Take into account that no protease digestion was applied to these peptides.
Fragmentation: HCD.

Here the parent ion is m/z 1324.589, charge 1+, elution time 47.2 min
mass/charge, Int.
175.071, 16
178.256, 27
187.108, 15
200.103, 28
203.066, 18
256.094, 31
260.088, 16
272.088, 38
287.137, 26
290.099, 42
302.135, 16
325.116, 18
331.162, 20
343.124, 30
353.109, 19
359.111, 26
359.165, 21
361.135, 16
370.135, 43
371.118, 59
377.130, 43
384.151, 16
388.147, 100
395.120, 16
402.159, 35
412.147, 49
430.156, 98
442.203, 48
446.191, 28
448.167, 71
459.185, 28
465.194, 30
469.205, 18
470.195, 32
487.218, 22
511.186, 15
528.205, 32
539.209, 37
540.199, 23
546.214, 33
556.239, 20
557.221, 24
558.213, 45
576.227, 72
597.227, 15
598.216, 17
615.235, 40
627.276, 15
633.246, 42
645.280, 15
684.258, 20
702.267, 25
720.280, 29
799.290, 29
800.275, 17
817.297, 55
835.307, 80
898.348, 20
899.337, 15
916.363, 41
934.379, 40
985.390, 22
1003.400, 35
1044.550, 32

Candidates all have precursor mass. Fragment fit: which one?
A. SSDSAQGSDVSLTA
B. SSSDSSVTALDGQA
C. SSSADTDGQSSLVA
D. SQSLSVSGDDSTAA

Pick A, SSDSAQGSDVSLTA.

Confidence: 99%
Fragment assignments: b_2 (175.071); internal-GSD (260.088); internal-SAQ (287.137); b_3 (290.099); internal-SDV (302.135); internal-SDSA (361.135); b_4 (377.130); internal-QGSD (388.147); internal-DSAQ (402.159); b_5 (448.167); b_6 (576.227); b_7-H2O (615.235); b_7 (633.246); b_8-H2O (702.267); b_8 (720.280); b_9-H2O (817.297); b_9 (835.307); b_10-H2O (916.363); b_10 (934.379); b_11-H2O (1003.400)